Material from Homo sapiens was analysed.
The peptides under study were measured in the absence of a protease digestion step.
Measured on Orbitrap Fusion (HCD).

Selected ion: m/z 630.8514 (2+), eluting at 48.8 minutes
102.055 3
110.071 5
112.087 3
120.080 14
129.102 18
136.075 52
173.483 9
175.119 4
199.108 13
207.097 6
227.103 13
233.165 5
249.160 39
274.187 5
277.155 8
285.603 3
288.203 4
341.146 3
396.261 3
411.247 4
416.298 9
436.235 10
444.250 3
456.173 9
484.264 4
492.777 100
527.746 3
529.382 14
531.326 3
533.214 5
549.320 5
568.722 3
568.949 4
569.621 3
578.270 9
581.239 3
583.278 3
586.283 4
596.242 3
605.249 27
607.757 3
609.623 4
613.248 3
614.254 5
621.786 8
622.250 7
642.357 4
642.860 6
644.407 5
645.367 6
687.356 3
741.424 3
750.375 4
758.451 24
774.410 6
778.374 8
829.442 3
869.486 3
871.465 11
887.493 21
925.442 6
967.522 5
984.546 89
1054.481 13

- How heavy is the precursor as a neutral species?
  With 1.00728 as the proton mass, (m/z − 1.00728) × 2 = 1259.688 Da.

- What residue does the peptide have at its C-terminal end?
  Residue: leucine or isoleucine (L/I).

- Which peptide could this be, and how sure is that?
  YLPENDLKRL (prob. 99%)

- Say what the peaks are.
  imm. E (102.06), imm. R-NH3 (112.09), imm. Y (136.08), internal PE-CO (199.11), internal PE (227.10), a2 (249.16), b2 (277.16), y2 (288.20), internal PEN (341.15), y3 (416.30), y7++ (444.25), internal PEND (456.17), y8-NH3++ (484.26), y8++ (492.78), y4 (529.38), y9++ (549.32), y5 (644.41), y6-NH3 (741.42), y6 (758.45), y7-H2O (869.49), y7 (887.49), y8-NH3 (967.52), y8 (984.55)

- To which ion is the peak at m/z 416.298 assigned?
  The ion at m/z 416.298 is y3, corresponding to the last 3 residues (KRL), charge 1+.

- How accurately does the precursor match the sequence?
  +0.7 ppm, based on a calculated m/z of 630.8510.

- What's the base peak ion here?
  The peak at m/z 492.777 is the ion y8++, which here means the last 8 residues (PENDLKRL), charge 2+.

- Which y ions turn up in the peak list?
  y2, y3, y4, y5, y6, y7, y8 and y9.